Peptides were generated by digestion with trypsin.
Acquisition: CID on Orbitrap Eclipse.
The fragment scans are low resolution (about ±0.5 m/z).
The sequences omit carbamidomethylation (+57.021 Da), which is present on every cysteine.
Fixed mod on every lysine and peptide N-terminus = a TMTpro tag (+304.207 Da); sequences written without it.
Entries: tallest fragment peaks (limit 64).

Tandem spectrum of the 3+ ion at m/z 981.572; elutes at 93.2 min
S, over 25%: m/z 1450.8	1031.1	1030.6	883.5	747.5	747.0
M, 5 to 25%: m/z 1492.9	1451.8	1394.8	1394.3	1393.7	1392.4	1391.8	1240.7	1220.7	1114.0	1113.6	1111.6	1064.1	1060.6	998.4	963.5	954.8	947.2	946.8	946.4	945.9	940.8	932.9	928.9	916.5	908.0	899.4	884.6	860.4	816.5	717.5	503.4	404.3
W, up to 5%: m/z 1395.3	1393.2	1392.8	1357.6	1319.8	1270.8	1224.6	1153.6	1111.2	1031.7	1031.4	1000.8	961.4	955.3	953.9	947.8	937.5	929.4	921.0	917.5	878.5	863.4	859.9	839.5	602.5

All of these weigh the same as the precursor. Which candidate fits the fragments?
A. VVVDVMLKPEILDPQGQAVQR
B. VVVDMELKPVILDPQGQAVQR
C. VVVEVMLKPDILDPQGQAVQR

The peptide is VVVDVMLKPEILDPQGQAVQR (A). Looking at matched b and y ions, we get 21 for A, 14 for B and 13 for C.

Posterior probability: 0.99
Fragment ions: b(1) 404.3, b(2) 503.4, b(3) 602.5, b(4) 717.5, b(8)²⁺ 747.0, b(5) 816.5, b(10)²⁺ 860.4, y(8) 883.5, y(8)+i 884.6, b(11)²⁺ 916.5, y(9) 998.4, b(13)²⁺ 1030.6, b(7) 1060.6, y(16)²⁺ 1064.1, y(10) 1111.6, y(17)²⁺ 1113.6, y(19)²⁺ 1220.7, y(11) 1224.6, y(13) 1450.8, y(13)+i 1451.8, b(8) 1492.9